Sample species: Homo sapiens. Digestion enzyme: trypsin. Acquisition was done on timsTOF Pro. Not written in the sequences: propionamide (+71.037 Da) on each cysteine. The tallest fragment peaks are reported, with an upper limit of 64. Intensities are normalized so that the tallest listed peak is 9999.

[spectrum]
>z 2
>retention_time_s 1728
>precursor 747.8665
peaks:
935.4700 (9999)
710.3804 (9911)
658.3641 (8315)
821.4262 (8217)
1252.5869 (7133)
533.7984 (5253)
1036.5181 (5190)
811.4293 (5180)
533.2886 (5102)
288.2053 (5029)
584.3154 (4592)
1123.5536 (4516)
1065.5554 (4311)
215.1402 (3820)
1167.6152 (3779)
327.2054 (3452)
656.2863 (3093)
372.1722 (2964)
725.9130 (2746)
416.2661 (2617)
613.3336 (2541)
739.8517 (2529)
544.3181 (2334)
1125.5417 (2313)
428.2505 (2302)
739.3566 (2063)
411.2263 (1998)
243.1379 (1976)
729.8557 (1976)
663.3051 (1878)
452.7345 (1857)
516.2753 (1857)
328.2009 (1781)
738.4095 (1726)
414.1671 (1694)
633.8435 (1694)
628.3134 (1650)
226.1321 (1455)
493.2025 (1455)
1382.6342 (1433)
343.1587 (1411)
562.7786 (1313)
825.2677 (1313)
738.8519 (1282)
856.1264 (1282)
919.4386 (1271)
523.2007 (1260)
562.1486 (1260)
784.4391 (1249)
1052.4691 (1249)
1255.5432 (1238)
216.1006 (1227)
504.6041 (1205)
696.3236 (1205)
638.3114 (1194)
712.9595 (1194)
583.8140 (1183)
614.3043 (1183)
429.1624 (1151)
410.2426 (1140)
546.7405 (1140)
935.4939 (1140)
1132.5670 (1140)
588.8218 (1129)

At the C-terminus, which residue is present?
Arginine, R.

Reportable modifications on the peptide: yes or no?
No, nothing to report.

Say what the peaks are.
  215.14 a2
  243.14 b2
  288.21 y2
  372.17 b3
  416.27 y3
  493.20 int. TNYN
  544.32 y4
  656.29 b6-18
  658.36 y5
  738.85 p-18(2+)
  739.36 p-17(2+)
  739.85 p-17(2+) isotope
  821.43 y6
  935.47 y7
  1036.52 y8
  1123.55 y9
  1252.59 y10

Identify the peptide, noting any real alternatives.
LEESTNYNQQLR
Probability correct: 0.99